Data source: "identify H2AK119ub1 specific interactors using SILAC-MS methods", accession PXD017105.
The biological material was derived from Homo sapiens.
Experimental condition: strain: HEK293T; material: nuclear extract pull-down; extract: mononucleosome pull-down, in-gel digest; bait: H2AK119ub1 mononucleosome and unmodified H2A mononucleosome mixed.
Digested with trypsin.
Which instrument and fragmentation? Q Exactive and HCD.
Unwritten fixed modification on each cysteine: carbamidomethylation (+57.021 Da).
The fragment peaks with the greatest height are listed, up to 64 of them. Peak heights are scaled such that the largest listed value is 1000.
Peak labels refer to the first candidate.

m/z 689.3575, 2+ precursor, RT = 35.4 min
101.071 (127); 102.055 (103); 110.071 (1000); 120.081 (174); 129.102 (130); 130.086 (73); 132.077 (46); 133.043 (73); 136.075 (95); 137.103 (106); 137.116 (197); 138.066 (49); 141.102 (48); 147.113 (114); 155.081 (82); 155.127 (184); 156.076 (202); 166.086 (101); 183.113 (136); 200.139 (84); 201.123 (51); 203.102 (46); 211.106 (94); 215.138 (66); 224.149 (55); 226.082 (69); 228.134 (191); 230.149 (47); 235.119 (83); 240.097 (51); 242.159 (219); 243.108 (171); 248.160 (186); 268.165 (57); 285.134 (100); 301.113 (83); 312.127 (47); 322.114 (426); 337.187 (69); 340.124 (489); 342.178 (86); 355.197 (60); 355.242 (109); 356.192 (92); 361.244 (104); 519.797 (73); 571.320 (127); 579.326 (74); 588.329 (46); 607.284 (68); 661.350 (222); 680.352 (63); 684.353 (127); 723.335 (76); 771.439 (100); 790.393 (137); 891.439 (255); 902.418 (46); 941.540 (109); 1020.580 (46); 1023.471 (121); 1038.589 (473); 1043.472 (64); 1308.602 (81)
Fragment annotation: {"155.127": "y1 +K(+8)", "242.159": "y2 +S", "355.242": "y3 +L", "571.320": "y5 +TD", "771.439": "y7 +SI", "941.540": "y9 +GI", "1038.589": "y10 +P", "519.797": "y10++", "588.329": "y11++ +H", "340.124": "b3 +SDH", "607.284": "b6 +PGI", "1023.471": "b10", "137.116": "y1-H2O", "224.149": "y2-H2O", "1020.580": "y10-H2O", "579.326": "y11-H2O++", "322.114": "b3-H2O", "312.127": "a3", "680.352": "prec-H2O++", "155.081": "int PG", "183.113": "int IS-H2O", "201.123": "int IS", "215.138": "int IT", "235.119": "int HP", "268.165": "int PGI", "355.197": "int PGIS", "110.071": "imm(H)"}
Sequences that fit:
1. SDHPGISITDLSK(+8) (confidence 0.99)
PTMs: a heavy SILAC label on K13
Precursor mass error: -1.6 ppm
Bond coverage: 8 of 12
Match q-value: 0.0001
Precursor neutral mass: 1376.700 Da